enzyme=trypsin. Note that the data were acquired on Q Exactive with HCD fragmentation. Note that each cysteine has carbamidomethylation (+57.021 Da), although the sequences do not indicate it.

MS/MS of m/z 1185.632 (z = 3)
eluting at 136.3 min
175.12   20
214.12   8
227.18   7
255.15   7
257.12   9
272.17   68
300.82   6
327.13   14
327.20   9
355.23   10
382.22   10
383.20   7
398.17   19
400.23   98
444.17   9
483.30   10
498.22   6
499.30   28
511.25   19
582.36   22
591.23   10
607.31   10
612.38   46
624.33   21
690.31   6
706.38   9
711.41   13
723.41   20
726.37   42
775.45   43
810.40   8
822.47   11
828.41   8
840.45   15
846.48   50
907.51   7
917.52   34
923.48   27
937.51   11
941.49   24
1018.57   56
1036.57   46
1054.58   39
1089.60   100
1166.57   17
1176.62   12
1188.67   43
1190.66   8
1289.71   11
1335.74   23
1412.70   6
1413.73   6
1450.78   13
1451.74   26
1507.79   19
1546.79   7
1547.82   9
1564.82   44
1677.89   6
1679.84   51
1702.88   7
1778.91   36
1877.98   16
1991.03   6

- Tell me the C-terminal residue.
  It is arginine (R).

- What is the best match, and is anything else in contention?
  LLQQVEETLPDNALLVVDGGDFVATAAYLVQPR
Probability: 99%

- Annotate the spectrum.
  175.12 y1 | 227.18 b2 | 255.15 y2-NH3 | 257.12 internal QQ | 272.17 y2 | 327.13 internal PDN | 355.23 b3 | 382.22 y3-H2O | 383.20 y3-NH3 | 398.17 internal PDNA | 400.23 y3 | 483.30 b4 | 499.30 y4 | 511.25 internal PDNAL | 582.36 b5 | 612.38 y5 | 624.33 internal PDNALL | 711.41 b6 | 775.45 y6 | 840.45 b7 | 846.48 y7 | 917.52 y8 | 923.48 b8-H2O | 941.49 b8 | 1018.57 y9 | 1036.57 b9-H2O | 1054.58 b9 | 1089.60 y10 | 1188.67 y11 | 1335.74 y12 | 1413.73 y27-H2O²⁺ | 1450.78 y13 | 1451.74 b13 | 1507.79 y14 | 1564.82 b14 | 1679.84 y16 | 1778.91 y17 | 1877.98 y18

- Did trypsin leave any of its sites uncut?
  No, none.

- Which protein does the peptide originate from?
  2-hydroxyacyl-CoA lyase 2 (Ilvbl, A6K931), residues 490 to 522.

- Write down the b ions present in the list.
  b2, b3, b4, b5, b6, b7, b8, b9, b13 and b14.